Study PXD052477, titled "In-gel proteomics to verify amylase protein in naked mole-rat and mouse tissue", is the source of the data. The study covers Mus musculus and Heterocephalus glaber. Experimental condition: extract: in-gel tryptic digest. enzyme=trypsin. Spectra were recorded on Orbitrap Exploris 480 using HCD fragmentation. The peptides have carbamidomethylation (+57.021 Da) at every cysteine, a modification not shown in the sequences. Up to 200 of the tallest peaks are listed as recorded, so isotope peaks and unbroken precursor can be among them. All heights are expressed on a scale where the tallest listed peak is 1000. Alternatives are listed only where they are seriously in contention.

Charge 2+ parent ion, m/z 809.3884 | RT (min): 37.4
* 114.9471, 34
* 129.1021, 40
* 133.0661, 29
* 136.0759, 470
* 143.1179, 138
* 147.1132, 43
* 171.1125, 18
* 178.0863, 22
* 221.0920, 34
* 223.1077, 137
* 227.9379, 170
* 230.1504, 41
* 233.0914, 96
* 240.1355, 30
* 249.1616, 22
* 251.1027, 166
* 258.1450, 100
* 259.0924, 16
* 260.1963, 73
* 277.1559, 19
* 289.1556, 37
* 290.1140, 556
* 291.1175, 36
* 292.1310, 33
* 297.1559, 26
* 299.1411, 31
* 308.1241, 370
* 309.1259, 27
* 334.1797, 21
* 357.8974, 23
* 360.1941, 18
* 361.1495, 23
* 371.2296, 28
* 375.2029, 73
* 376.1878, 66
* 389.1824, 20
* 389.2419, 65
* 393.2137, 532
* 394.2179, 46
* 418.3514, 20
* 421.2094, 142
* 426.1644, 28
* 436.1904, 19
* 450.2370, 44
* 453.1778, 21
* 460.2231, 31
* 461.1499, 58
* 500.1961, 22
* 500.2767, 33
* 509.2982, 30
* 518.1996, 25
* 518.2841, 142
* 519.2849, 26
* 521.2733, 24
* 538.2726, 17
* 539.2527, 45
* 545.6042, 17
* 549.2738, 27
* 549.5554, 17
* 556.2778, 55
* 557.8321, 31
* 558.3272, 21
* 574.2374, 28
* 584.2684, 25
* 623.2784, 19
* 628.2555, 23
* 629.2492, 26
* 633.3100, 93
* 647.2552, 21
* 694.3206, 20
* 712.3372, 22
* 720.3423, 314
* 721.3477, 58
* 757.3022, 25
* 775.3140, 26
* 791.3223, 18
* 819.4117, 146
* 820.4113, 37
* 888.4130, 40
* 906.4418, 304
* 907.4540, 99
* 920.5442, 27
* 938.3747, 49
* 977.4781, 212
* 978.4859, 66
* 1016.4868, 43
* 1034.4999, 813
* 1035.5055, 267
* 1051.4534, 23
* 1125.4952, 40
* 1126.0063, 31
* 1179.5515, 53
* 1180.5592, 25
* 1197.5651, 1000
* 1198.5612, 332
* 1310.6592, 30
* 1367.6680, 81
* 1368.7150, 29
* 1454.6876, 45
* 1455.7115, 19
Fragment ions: 147.1132 y1, 260.1963 y2, 389.2419 y3, 518.2841 y4, 633.3100 y5, 720.3423 y6, 819.4117 y7, 906.4418 y8, 977.4781 y9, 1034.4999 y10, 1197.5651 y11, 1310.6592 y12, 1367.6680 y13, 1454.6876 y14, 251.1027 b2, 308.1241 b3, 421.2094 b4, 584.2684 b5, 712.3372 b7, 129.1021 y1-H2O, 371.2296 y3-H2O, 500.2767 y4-H2O, 1016.4868 y10-H2O, 1179.5515 y11-H2O, 233.0914 b2-H2O, 290.1140 b3-H2O, 623.2784 b6-H2O, 694.3206 b7-H2O, 223.1077 a2, 393.2137 a4, 556.2778 a5, 143.1179 internal GI-CO, 171.1125 internal GI, 221.0920 internal YG, 240.1355 internal SGI-H2O, 249.1616 internal IY-CO, 258.1450 internal SGI, 259.0924 internal EE, 277.1559 internal IY, 292.1310 internal YGA, 461.1499 internal SDEE, 136.0759 imm. Y, 291.1175 b3-H2O 13C, 309.1259 b3 13C, 394.2179 a4 13C, 519.2849 y4 13C, 721.3477 y6 13C, 820.4113 y7 13C, 978.4859 y9 13C, 1035.5055 y10 13C, 1180.5592 y11-H2O 13C, 1198.5612 y11 13C
Plausible peptides:
1. YSGIYGASVSDEELK 99%
Theoretical neutral mass: 1616.7570 Da; Precursor mass error: +3.3 ppm; Matched intensity: 83%; Neutral mass: 1616.762 Da; Stretches of unproven order: none